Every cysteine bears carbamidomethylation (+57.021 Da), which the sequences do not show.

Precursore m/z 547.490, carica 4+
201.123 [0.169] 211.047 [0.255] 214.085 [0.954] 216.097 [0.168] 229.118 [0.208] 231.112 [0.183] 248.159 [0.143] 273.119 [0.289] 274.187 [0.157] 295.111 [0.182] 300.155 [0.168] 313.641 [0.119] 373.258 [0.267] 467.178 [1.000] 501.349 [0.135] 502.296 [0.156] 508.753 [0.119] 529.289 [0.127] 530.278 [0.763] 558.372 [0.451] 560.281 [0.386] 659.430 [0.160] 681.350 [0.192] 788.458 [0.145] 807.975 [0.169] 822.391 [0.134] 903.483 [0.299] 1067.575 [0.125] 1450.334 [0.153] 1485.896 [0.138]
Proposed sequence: FM[Oxidation]CPCHGSQYDETGKVVR, probability 90%
Formula: C91H139N27O30S3
Theoretical neutral mass: 2185.9343 Da
Matched intensity: 29%
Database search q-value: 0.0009
Protein: Cytochrome b6-f complex iron-sulfur subunit (petC, P26292)
Position in protein: 124-141
Residues the ladder does not order: F1-M2, C3-Y10, V17-R18
Ion assignments:
b2-CH4SO 231.112
GSQ internal 273.119
y2 274.187
b2 295.111
y3 373.258
y4 501.349
y5 558.372
y6 659.430
y7 788.458
y8 903.483

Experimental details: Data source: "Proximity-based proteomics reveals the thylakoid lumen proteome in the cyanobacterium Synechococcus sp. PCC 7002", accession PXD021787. Organisms in this study: Synechococcus sp. and Picosynechococcus sp. PCC 7002. The proteins underwent trypsin digestion. MS instrument: Q Exactive HF-X. Where isotope peaks gave a fragment's charge, it was converted to its singly charged m/z.